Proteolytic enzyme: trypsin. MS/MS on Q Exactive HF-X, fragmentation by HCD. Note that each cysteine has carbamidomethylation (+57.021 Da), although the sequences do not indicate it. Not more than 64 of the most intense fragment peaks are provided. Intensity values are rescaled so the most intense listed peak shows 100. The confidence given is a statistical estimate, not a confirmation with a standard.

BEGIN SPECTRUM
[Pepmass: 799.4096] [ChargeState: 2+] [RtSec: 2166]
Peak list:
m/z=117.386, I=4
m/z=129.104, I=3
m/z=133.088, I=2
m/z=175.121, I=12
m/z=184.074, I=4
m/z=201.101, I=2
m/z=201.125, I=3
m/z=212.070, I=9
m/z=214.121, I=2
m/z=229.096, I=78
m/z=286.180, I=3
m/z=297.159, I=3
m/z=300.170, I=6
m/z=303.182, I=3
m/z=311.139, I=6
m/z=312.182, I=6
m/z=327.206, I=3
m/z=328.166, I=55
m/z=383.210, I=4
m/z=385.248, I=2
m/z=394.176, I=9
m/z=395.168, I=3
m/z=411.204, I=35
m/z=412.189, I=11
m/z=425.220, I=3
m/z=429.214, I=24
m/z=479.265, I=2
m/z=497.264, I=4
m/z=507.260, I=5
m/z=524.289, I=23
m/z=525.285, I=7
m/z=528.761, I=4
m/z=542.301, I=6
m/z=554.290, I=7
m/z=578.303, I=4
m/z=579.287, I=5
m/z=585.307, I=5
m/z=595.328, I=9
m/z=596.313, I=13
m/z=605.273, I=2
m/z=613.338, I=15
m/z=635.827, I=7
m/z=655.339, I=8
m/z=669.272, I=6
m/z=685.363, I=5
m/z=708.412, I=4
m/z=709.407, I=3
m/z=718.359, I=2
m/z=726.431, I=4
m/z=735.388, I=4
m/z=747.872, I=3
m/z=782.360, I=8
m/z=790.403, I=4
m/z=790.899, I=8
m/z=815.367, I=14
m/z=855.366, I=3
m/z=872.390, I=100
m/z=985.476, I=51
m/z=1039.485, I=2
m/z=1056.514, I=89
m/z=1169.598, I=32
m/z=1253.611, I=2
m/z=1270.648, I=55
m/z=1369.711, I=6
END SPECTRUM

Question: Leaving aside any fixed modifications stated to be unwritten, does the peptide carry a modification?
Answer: No reportable modification.

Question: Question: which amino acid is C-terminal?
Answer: R, arginine.

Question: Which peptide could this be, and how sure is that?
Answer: NNVTIAIGCTGGQHR (prob. 0.99)

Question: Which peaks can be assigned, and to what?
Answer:
* 872.390 = y8
* 1056.514 = y10
* 229.096 = b2
* 1270.648 = y12
* 328.166 = b3
* 985.476 = y9
* 411.204 = b4-H2O
* 1169.598 = y11
* 429.214 = b4
* 524.289 = b5-H2O
* 613.338 = b6
* 815.367 = y7
* 596.313 = b6-NH3
* 175.121 = y1
* 412.189 = b4-NH3
* 212.070 = b2-NH3
* 595.328 = b6-H2O
* 790.899 = precursor-NH3²⁺
* 655.339 = y6
* 554.290 = y5
* 635.827 = y12²⁺
* 300.170 = a3
* 542.301 = b5
* 311.139 = b3-NH3
* 1369.711 = y13
* 312.182 = y2
* 585.307 = y11²⁺
* 685.363 = y13²⁺
* 790.403 = precursor-H2O²⁺
* 528.761 = y10²⁺
* 708.412 = b7-H2O
* 497.264 = y4
* 855.366 = y8-NH3
* 201.125 = int(VT)
* 286.180 = int(TIA)
* 1039.485 = y10-NH3
* 385.248 = int(VTIA)
* 201.101 = a2
* 1253.611 = y12-NH3
* 214.121 = int(NV)

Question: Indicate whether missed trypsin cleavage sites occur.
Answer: There are none.

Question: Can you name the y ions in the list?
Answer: y1, y2, y4, y5, y6, y7, y8, y9, y10, y11, y12 and y13.

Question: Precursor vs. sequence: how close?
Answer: The theoretical value, m/z 799.3968, yields a relative error of +16.0 ppm.

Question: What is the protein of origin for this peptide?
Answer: RNase adapter RapZ (rapZ, A0AAW8RFI5, Carnobacterium divergens), residues 245 to 259; number of other genes with the same peptide: 2.